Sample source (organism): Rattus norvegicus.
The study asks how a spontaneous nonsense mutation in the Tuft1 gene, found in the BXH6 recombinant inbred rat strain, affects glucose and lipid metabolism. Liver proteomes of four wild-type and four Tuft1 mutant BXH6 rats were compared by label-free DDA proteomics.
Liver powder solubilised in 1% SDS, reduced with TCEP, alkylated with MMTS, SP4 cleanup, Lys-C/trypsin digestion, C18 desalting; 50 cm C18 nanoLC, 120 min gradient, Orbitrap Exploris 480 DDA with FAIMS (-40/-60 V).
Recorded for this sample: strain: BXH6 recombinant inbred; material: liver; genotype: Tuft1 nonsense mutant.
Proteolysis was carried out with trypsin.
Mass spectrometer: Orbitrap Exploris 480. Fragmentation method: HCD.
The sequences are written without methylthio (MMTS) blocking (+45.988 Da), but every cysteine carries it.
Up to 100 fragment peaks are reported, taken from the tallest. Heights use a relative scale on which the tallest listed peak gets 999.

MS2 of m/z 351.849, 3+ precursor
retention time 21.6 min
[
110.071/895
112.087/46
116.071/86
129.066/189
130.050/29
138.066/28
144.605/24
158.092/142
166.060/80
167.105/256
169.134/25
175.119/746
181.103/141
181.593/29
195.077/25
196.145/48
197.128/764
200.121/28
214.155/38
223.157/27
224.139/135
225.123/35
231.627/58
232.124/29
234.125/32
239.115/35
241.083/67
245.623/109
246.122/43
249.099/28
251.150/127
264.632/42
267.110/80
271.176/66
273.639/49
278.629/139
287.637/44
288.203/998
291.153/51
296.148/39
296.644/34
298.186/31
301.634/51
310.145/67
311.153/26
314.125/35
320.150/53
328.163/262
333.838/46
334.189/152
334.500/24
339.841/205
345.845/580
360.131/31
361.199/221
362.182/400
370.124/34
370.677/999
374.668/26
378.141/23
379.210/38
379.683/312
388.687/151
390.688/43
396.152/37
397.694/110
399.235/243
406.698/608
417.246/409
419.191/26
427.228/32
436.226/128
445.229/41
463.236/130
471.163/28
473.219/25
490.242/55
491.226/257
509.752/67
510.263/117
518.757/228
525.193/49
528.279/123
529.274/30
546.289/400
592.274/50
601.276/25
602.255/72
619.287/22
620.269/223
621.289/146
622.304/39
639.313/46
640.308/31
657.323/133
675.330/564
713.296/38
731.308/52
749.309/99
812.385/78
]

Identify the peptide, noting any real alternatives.
QIHEEEIR, probability 99%

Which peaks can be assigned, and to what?
y1: 175.119
y2: 288.203
y2++: 144.605
y3: 417.246
y4: 546.289
y5: 675.330
y6: 812.385
y6++: 406.698
y7++: 463.236
b3: 379.210
y1-NH3: 158.092
y2-NH3: 271.176
y3-H2O: 399.235
y3-H2O++: 200.121
y4-H2O: 528.279
y5-H2O: 657.323
y6-H2O++: 397.694
b2-H2O: 224.139
b2-NH3: 225.123
b3-H2O: 361.199
b3-NH3: 362.182
b3-H2O++: 181.103
b3-NH3++: 181.593
b4-H2O: 490.242
b4-NH3: 491.226
b4-H2O++: 245.623
b5-H2O: 619.287
b5-NH3: 620.269
b5-H2O++: 310.145
b6-NH3: 749.309
b6-H2O++: 374.668
a2: 214.155
p-H2O+++: 345.845
internal IH-CO: 223.157
internal HE-CO: 239.115
internal HE-H2O: 249.099
internal IH: 251.150
internal HE: 267.110
internal HEE-H2O: 378.141
internal HEE: 396.152
internal HEEE: 525.193
imm. H: 110.071
imm. R-NH3: 112.087

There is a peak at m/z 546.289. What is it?
For m/z 546.289, the assignment is y4: the last 4 residues (EEIR), charge 1+.

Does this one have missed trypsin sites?
Zero missed sites.

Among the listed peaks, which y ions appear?
y1, y2, y3, y4, y5, y6 and y7.

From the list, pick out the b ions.
b3.